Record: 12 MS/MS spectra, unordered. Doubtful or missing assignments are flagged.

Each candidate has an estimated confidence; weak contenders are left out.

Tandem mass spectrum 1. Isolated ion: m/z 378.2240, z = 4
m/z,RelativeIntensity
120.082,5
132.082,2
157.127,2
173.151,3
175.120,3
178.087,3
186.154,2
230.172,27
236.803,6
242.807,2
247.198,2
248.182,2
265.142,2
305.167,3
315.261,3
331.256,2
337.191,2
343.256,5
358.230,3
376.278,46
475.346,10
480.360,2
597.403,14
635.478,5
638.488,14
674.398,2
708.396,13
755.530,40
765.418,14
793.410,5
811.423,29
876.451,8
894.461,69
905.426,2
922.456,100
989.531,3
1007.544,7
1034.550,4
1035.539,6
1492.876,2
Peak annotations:
230.17,tag ion
358.23,b(1)
376.28,y(1)
475.35,y(2)
894.46,a(7)
905.43,b(7)-17
922.46,b(7)
1007.54,a(8)
1035.54,b(8)
Best match: (+229.16)-QAGLVGELVK(+229.16) plus a calcium ion in place of two protons (+37.947 Da), site not determined
P(correct): 0.40

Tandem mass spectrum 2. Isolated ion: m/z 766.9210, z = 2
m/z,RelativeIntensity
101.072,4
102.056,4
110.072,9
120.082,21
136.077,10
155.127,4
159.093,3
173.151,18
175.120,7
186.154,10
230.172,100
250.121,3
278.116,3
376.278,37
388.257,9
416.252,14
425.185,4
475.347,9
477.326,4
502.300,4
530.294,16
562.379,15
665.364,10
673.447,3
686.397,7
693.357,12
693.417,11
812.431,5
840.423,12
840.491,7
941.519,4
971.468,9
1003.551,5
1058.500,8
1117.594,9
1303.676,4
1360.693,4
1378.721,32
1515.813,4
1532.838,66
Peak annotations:
120.08,imm. F
136.08,imm. Y
159.09,imm. W
230.17,tag ion
250.12,internal NY-28
278.12,internal NY
376.28,y(1)
388.26,a(1)
416.25,b(1)
425.19,internal NYF
475.35,y(2)
502.30,a(2)
530.29,b(2)
562.38,y(3)
665.36,a(3)
693.36,b(3)
693.42,y(4)
812.43,a(4)
840.42,b(4)
840.49,y(5)
971.47,b(5)
1003.55,y(6)
1058.50,b(6)
1117.59,y(7)
1532.84,precursor
Best match: (+229.16)-WNYFMSVK(+229.16)
P(correct): 0.99

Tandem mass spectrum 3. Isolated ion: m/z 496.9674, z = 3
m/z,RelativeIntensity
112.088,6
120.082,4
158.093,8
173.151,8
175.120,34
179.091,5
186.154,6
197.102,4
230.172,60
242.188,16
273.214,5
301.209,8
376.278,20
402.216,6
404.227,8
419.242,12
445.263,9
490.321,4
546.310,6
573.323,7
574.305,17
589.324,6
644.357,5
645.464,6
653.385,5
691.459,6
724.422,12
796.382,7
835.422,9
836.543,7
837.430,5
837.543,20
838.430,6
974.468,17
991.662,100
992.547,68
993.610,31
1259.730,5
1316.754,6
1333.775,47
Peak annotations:
112.09,imm. R-17
158.09,y(1)-17
175.12,y(1)
230.17,tag ion
445.26,b(2)
573.32,b(4)
644.36,b(5)
645.46,y(3)
Best match: (+229.16)-TNAGAAQ(+0.98)LK(+229.16)R
P(correct): 0.75

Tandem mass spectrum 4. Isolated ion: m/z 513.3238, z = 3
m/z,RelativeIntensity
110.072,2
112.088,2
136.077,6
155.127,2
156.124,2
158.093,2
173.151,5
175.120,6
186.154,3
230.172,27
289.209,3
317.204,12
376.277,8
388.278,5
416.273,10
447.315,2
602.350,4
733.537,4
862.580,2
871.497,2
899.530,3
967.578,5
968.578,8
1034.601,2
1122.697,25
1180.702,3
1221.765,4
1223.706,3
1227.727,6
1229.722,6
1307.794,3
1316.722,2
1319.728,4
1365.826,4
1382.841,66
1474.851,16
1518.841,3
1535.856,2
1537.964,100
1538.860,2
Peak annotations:
136.08,imm. Y
230.17,tag ion
289.21,a(1)
317.20,b(1)
376.28,y(1)
388.28,a(2)
416.27,b(2)
733.54,y(2)
862.58,y(3)
1122.70,y(5)
1221.77,y(6)
1537.96,precursor
Best match: (+229.16)-SVPYEK(+229.16)K(+229.16)
P(correct): 0.98

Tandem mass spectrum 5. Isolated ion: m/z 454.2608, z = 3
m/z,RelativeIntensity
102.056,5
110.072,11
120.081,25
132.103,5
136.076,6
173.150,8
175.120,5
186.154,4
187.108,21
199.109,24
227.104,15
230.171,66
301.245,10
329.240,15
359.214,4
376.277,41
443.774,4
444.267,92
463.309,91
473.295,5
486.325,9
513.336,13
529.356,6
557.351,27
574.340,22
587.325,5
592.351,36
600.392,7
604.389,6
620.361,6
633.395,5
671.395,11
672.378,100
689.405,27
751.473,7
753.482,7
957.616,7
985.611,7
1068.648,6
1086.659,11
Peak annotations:
102.06,imm. E
199.11,internal PE-28
227.10,internal PE
230.17,tag ion
301.25,a(1)
329.24,b(1)
376.28,y(1)
444.27,b(2)
463.31,y(2)
529.36,a(3)
557.35,b(3)
574.34,y(3)-18
592.35,y(3)
671.40,y(4)-18
672.38,b(4)
689.41,y(4)
Best match: (+229.16)-VDIDPESK(+229.16)
P(correct): 0.99

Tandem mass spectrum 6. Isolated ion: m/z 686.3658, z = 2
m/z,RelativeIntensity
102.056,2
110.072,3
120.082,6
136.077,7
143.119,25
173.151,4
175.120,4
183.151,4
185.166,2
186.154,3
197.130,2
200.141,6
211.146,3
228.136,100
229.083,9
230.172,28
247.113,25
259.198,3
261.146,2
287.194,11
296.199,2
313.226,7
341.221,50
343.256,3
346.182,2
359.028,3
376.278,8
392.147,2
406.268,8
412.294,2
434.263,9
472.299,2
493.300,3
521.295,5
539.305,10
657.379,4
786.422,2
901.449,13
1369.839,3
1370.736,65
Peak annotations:
102.06,imm. E
230.17,tag ion
261.15,y(2)
343.26,b(1)
472.30,b(2)
657.38,b(4)
786.42,b(5)
901.45,b(6)
Best match: (+229.16)-IEGQEDPLLE
P(correct): 0.85

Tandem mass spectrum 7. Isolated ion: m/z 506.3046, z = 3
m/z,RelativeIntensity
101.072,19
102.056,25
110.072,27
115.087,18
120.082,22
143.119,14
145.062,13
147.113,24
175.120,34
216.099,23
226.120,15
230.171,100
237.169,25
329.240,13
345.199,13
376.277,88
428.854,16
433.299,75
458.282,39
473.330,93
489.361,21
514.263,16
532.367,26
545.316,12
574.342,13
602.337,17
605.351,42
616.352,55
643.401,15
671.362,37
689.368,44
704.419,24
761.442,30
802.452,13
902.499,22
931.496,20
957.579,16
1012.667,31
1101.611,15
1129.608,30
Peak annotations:
102.06,imm. E
230.17,tag ion
237.17,y(2)^2
345.20,b(1)
376.28,y(1)
473.33,y(2)
545.32,b(3)
574.34,a(4)
602.34,b(4)
671.36,b(5)-18
689.37,b(5)
802.45,b(6)
931.50,b(7)
Best match: (+229.16)-DVTGSIELPK(+229.16)
P(correct): 0.99

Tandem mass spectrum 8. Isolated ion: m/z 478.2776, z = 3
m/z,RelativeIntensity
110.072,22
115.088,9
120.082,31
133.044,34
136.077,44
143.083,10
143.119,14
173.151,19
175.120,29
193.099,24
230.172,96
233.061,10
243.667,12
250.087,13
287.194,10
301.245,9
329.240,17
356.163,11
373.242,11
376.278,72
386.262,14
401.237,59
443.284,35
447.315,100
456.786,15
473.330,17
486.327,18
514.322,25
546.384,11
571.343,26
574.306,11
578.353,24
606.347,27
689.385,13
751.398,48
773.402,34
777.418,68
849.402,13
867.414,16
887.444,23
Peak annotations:
230.17,tag ion
287.19,b(1)
373.24,a(2)
376.28,y(1)
401.24,b(2)
447.32,y(2)
486.33,a(3)
514.32,b(3)
546.38,y(3)
571.34,b(4)
773.40,b(6)
887.44,b(7)
Best match: (+229.16)-GNIGSDNVAK(+229.16)
P(correct): 0.99

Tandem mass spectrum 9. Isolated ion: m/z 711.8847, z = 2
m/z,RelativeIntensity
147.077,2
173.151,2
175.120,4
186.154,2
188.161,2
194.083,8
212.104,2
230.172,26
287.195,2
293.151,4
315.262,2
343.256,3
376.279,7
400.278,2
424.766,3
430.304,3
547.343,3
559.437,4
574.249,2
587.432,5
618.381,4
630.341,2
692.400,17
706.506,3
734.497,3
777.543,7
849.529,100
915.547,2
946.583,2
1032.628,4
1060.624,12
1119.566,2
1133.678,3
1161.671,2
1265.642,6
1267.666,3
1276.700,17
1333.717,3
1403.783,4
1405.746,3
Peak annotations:
147.08,y(2)
212.10,internal PN
230.17,tag ion
559.44,a(1)
574.25,y(6)
587.43,b(1)
630.34,b(7)-17^2
706.51,a(2)
734.50,b(2)
849.53,b(3)
946.58,b(4)
1032.63,a(5)
1060.62,b(5)
1133.68,a(6)
1161.67,b(6)
1276.70,b(7)
1333.72,b(8)
Best match: (+229.16)-K(+229.16)FDPNTDGA
P(correct): 0.99

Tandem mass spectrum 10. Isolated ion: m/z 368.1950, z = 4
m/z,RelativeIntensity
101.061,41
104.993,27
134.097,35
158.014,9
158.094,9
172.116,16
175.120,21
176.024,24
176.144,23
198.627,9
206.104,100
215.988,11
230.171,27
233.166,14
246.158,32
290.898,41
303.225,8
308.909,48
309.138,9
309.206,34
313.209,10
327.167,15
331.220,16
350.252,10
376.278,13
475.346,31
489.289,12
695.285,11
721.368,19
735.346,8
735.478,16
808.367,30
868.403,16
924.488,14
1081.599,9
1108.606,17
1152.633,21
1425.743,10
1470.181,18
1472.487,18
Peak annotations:
158.09,y(1)-17
175.12,y(1)
230.17,tag ion
246.16,y(2)
303.23,a(1)
331.22,b(1)
489.29,b(3)
868.40,y(7)
Best match: (+229.16)-TTGLLGWIDAR, carrying a calcium ion in place of two protons (+37.947 Da) at an undetermined site
P(correct): 0.40

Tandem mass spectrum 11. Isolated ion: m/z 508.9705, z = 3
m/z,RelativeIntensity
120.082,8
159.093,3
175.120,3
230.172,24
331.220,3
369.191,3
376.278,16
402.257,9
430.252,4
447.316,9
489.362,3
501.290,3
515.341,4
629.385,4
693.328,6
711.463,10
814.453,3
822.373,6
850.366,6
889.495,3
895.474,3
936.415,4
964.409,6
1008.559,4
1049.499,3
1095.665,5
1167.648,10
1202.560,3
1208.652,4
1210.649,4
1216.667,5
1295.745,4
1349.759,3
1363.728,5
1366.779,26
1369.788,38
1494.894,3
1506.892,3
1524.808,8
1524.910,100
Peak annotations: -
Best match: no confident match

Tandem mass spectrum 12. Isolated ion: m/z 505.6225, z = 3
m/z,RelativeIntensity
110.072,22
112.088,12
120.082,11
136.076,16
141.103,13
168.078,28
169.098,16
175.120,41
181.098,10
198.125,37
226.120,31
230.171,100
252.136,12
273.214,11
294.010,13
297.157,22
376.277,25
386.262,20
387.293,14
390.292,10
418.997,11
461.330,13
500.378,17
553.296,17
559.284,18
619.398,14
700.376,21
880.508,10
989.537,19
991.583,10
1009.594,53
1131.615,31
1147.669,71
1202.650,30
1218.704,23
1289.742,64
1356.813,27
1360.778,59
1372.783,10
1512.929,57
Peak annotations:
112.09,imm. R-17
175.12,y(1)
230.17,tag ion
559.28,y(5)
1009.59,b(8)-18
Best match: K(+229.16)LADEGLASPER
P(correct): 0.25

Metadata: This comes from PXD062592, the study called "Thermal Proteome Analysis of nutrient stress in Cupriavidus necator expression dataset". The sample material stems from Cupriavidus necator H16. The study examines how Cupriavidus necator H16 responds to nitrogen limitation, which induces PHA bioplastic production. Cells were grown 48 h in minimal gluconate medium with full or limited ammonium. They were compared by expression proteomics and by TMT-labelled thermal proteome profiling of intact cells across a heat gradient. The proteins were cleaved with trypsin. The peptides were measured on Q Exactive. Note that fragments of known charge are reported as if singly charged.